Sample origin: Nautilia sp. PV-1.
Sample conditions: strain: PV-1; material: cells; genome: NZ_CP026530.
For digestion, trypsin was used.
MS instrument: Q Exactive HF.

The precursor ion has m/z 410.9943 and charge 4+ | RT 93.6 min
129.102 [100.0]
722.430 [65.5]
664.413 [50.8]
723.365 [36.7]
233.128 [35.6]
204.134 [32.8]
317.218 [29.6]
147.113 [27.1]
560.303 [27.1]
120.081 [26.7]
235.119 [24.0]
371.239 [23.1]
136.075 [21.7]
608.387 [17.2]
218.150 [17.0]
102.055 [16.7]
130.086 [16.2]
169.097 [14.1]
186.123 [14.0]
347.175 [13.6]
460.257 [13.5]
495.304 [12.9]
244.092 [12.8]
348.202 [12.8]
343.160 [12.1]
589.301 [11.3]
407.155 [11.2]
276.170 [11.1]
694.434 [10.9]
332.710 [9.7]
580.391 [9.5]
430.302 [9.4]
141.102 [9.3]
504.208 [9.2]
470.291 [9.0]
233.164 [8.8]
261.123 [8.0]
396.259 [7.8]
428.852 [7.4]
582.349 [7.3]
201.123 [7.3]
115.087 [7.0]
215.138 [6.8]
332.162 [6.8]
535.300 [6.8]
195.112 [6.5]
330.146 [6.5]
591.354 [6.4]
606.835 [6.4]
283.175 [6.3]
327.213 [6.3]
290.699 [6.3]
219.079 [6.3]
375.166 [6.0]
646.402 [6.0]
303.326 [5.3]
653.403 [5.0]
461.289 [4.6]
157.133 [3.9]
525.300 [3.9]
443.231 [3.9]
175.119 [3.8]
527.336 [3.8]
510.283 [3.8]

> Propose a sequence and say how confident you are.
KM(+15.99)ALELFKPHLIGK
Confidence: 0.99

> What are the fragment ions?
imm. E: 102.055
imm. F: 120.081
y(1)-H2O: 129.102
y(1)-NH3: 130.086
y(1): 147.113
y(2)-H2O: 186.123
y(2): 204.134
b(3)-CH4SO: 283.175
y(3): 317.218
b(3)-NH3: 330.146
internal-M(+15.99)AL: 332.162
y(6)++: 332.710
b(3): 347.175
internal-PHL: 348.202
b(4)-CH4SO: 396.259
y(4): 430.302
b(4)-NH3: 443.231
b(4): 460.257
internal-PHLI: 461.289
y(8)++: 470.291
internal-FKPH: 510.283
b(5)-CH4SO: 525.300
y(10)-H2O++: 582.349
b(5): 589.301
y(10)++: 591.354
y(6): 664.413

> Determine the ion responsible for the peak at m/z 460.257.
The peak at m/z 460.257 belongs to b(4), i.e. the first 4 residues (KMAL), charge 1+.

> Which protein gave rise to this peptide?
DNA-directed RNA polymerase subunit beta' (rpoC, B9L7J7, Nautilia profundicola), residues 375 to 388.

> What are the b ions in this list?
b3, b4 and b5.